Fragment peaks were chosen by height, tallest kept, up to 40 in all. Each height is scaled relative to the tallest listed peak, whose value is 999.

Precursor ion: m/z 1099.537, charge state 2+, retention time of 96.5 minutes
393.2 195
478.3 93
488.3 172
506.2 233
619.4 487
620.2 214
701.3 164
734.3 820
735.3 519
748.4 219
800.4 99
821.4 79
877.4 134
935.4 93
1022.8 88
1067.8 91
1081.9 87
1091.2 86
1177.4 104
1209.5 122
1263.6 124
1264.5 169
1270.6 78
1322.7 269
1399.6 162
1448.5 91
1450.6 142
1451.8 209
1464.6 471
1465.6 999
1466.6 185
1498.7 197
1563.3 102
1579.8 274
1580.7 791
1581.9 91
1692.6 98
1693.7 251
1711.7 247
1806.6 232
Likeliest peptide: [+229.1629]-YLLDSNSWIEEMPSER (99%)
PTMs: a TMT 6/10/11-plex tag on the N-terminus
Theoretical neutral mass: 2197.0564 Da
Share of listed intensity explained: 43%
Backbone bonds with an ion: 8 of 15
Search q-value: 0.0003
Observed mass: 2197.059 Da
Cleavage: one end was not made by the enzyme
Residues the ladder does not order: L3-D4, W8-I9, E11-R16
Identified fragments:
m/z 734.3: b4
m/z 619.4: y5 or b3
m/z 1464.6: y12
m/z 1579.8: b11 or y13
m/z 1693.7: b12-17
m/z 506.2: b2
m/z 748.4: y6
m/z 393.2: b1
m/z 488.3: y4 or b2-18
m/z 1450.6: b10
m/z 877.4: y7
m/z 1263.6: y10
m/z 1692.6: y14
m/z 935.4: b6
m/z 478.3: a2
m/z 1022.8: b7
m/z 821.4: b5

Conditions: The specimen is from Homo sapiens. The sample: material: bronchoalveolar lavage fluid supernatant; mixed groups: active TB pretreatment and end of treatment in one TMT set; extract: albumin and IgG depleted, C18 StageTip fractionated peptides; fraction: fraction 4. The peptides result from digestion with trypsin. Instrument used: Orbitrap Fusion Lumos. Fragmentation used: CID. Fragment tolerance: 0.5 m/z.